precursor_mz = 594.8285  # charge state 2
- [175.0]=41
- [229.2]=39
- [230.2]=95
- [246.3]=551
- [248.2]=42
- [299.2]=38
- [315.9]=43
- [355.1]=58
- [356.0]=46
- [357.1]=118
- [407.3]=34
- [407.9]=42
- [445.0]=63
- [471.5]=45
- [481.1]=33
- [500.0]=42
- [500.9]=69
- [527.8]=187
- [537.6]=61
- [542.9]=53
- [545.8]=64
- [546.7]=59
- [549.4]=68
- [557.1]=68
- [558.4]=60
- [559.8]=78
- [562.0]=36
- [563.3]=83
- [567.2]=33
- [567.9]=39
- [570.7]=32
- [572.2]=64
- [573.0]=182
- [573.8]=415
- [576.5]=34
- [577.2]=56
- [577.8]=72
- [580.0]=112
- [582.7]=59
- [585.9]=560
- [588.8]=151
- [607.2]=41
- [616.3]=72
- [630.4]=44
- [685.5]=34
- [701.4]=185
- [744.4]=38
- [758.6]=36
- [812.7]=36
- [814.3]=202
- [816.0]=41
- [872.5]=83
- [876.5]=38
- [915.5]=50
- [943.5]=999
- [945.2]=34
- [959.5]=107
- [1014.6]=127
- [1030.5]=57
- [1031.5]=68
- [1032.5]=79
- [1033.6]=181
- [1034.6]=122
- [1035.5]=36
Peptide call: (tmt)-SQQGALEAR (prob. 99%)
Mods: a TMT 6/10/11-plex tag on the N-terminus
Elemental formula: C46[13C]4H86N15[15N]O17
Calculated mass: 1187.6461 Da
Bond coverage: 8 of 8
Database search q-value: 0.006
Source protein: Uncharacterized protein (PAPYR_5148, A0ABQ8UIM6)
Residues: 259-267
Protein's organism: Paratrimastix pyriformis
Precursor neutral mass: 1187.642 Da
Marked peaks:
m/z 175.0: y1
m/z 246.3: y2
m/z 357.1: y3-H2O
m/z 573.0: b3
m/z 585.9: parent-H2O²⁺
m/z 616.3: y6
m/z 630.4: b4
m/z 701.4: b5
m/z 744.4: y7
m/z 814.3: b6
m/z 872.5: y8
m/z 915.5: a7
m/z 943.5: b7
m/z 1014.6: b8

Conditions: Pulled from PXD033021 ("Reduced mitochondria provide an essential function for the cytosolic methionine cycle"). The sample was taken from Paratrimastix pyriformis. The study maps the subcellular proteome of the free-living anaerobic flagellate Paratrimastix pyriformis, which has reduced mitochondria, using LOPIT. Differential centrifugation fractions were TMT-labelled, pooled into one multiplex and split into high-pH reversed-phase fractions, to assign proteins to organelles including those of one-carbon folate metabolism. Sample conditions: material: cells; tmt channels: differential centrifugation subcellular fractions (LOPIT). Proteolytic enzyme: trypsin. Instrument: Orbitrap Fusion (fragmentation by CID). The fragment scans are low resolution (about ±0.5 m/z).